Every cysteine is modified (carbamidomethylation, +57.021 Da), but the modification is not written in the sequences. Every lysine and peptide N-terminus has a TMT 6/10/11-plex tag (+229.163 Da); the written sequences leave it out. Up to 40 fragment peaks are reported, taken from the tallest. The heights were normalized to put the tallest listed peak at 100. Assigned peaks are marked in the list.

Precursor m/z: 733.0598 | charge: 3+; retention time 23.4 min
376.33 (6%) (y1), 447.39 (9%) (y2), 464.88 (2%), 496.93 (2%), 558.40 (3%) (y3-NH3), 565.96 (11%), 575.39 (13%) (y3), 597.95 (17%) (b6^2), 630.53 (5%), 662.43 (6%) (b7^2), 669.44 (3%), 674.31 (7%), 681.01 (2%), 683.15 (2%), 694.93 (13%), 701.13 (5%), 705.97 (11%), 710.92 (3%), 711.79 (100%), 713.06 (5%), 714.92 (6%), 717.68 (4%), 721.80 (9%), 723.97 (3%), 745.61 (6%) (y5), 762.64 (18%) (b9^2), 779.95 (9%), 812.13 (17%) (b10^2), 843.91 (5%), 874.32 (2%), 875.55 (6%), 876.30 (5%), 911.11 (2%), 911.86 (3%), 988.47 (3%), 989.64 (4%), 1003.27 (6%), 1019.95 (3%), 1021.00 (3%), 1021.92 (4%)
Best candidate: KM(ox)EESDEEAVQAK
Posterior probability: 99%
Other possibilities: n/a
Mods: oxidation on M2; Share of listed intensity explained: 27%; Cleavages seen: 7 of 12; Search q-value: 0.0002; Source protein: Lysine-specific demethylase 2A (KDM2A, Q9Y2K7); Measured neutral mass: 2196.158 Da; Stretches of unproven order: K1-D6

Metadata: Sample species: Homo sapiens. The sample: run type: fraction series; material: hiPSC-derived pancreatic endocrine cells and adult pancreatic islets (mixed in TMT pool); extract: basic pH reversed-phase peptide fraction. Proteins were cut into peptides with trypsin. How were the spectra acquired? On Orbitrap Fusion, using CID. Expect fragment mass errors of up to 0.5 m/z.